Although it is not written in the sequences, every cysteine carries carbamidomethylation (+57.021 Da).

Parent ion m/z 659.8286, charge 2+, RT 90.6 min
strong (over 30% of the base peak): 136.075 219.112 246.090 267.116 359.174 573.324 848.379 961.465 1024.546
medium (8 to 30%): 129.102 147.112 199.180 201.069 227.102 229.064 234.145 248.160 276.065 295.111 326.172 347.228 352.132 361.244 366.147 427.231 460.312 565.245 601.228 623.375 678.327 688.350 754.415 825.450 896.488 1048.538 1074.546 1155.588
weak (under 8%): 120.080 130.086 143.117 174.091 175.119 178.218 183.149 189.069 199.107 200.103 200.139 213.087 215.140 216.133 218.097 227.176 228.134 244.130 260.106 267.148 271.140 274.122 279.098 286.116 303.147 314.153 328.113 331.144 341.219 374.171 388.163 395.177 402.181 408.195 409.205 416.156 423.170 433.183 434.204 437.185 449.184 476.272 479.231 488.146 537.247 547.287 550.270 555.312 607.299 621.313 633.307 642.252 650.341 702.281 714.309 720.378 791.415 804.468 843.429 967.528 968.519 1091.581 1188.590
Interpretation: YMGAAAMYLISK
Match probability: 99%
Elemental formula: C60H95N13O16S2
Explained intensity: 37%
Bond coverage: 11 of 11
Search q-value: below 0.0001
Source protein: Prostaglandin E synthase 2 (PTGES2, Q9H7Z7)
Location: 280-291
Organism: Homo sapiens
Observed mass: 1317.643 Da
Fragment matches: 129.102 is y1-H2O | 130.086 is y1-NH3 | 136.075 is Y immonium | 147.112 is y1 | 200.103 is internal-GAA | 216.133 is y2-H2O | 234.145 is y2 | 260.106 is internal-MGA | 267.116 is a2 | 271.140 is internal-GAAA | 274.122 is internal-AAM | 295.111 is b2 | 331.144 is internal-MGAA | 347.228 is y3 | 352.132 is b3 | 366.147 is internal-AMY | 395.177 is a4 | 408.195 is internal-MYL | 423.170 is b4 | 437.185 is internal-AAMY | 460.312 is y4 | 479.231 is internal-AMYL | 537.247 is a6 | 565.245 is b6 | 623.375 is y5 | 754.415 is y6 | 825.450 is y7 | 896.488 is y8 | 967.528 is y9 | 1024.546 is y10 | 1155.588 is y11

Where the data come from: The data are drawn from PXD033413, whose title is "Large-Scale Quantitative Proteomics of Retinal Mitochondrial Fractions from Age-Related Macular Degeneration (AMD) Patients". The sample is from Homo sapiens. Sample conditions: material: retinal pigment epithelium, organelle-enriched fraction; clinical group: no AMD (Minnesota Grading System stage 1). Protease: trypsin. Measured on Orbitrap Fusion Lumos.